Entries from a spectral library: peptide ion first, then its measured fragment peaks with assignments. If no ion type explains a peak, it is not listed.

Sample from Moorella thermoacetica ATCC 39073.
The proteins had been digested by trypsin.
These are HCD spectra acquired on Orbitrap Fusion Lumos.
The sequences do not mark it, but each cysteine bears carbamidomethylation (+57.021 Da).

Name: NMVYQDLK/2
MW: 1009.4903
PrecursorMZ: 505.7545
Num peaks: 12
129.103 52 y1-H2O
130.087 25 y1-NH3
136.076 41 immonium Y
147.113 42 y1
218.096 57 a2
229.065 13 b2-NH3
246.092 24 b2
260.197 43 y2
345.160 20 b3
503.286 15 y4
666.345 100 y5
765.415 94 y6
Chance of being right: 99%